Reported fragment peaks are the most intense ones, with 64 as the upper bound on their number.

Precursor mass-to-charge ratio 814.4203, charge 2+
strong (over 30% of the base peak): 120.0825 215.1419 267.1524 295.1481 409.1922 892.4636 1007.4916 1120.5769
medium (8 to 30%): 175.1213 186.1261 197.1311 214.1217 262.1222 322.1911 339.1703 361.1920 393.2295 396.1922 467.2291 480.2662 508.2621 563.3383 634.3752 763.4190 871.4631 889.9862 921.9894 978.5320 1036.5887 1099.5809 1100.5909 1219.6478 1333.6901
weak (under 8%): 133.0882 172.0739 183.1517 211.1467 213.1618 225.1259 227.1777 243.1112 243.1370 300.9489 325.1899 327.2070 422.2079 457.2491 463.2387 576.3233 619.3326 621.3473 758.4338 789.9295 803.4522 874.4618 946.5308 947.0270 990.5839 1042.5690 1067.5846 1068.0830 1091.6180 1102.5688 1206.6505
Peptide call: FFNVLDEEAGLAFR (secure, 99%)
Mods: none | Chemical formula: C76H110N18O22 | Matched intensity: 67%
Fragment assignments:
ion	m/z
y1	175.1213
y2	322.1911
y3	393.2295
y5	563.3383
y6	634.3752
y7	763.4190
y8	892.4636
y9	1007.4916
y10	1120.5769
y11	1219.6478
y12	1333.6901
b2	295.1481
b3	409.1922
b4	508.2621
b5	621.3473
y10-18	1102.5688
a2	267.1524
a4	480.2662
internal NV-28	186.1261
internal VL	213.1618
internal NV	214.1217
internal FN	262.1222
internal NVL	327.2070
internal FNV	361.1920
immonium F	120.0825

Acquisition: Sample conditions: material: bacterial cells; medium: meat simulation medium; time: exponential growth phase. Digestion: trypsin. Instrument: Q Exactive HF-X (fragmentation by HCD).